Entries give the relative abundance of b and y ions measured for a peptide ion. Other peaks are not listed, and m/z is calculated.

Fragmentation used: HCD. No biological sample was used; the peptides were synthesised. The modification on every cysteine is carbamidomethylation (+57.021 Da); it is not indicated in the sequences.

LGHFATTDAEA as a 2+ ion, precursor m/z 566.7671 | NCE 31
171.11, 33 "b_2"
219.10, 166 "y_2"
290.13, 50 "y_3"
308.17, 233 "b_3"
314.17, 33 "b_6++"
364.69, 33 "b_7++"
422.20, 833 "b_8++"
455.24, 233 "b_4"
457.72, 216 "b_9++"
522.24, 83 "b_10++"
526.28, 350 "b_5"
627.32, 266 "b_6"
728.37, 117 "b_7"
843.40, 833 "b_8"
914.44, 999 "b_9"
1043.48, 100 "b_10"

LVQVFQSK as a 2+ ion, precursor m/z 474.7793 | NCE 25
147.11, 10 "y_1"
213.16, 430 "b_2"
234.14, 90 "y_2"
255.14, 20 "y_4++"
341.22, 170 "b_3"
362.20, 70 "y_3"
368.70, 150 "y_6++"
418.24, 80 "y_7++"
440.29, 30 "b_4"
509.27, 240 "y_4"
608.34, 360 "y_5"
736.40, 999 "y_6"
835.47, 100 "y_7"

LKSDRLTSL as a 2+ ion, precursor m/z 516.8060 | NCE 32
132.10, 40 "y_1"
219.13, 60 "y_2"
242.19, 60 "b_2"
329.22, 10 "b_3"
407.74, 20 "b_7++"
451.26, 70 "b_8++"
460.26, 270 "y_8++"
589.37, 50 "y_5"
600.35, 20 "b_5"
704.39, 50 "y_6"
713.43, 10 "b_6"
791.43, 999 "y_7"
814.48, 30 "b_7"
901.51, 30 "b_8"
919.52, 120 "y_8"

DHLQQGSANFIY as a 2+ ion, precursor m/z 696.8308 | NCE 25
182.08, 90 "y_1"
253.09, 30 "b_2"
295.17, 180 "y_2"
366.18, 20 "b_3"
419.20, 10 "b_8++"
442.23, 10 "y_3"
476.22, 180 "b_9++"
494.24, 60 "b_4"
549.75, 999 "b_10++"
606.29, 50 "b_11++"
622.29, 50 "b_5"
679.32, 30 "b_6"
766.35, 40 "b_7"
837.38, 60 "b_8"
951.43, 270 "b_9"
1098.50, 470 "b_10"
1211.58, 30 "b_11"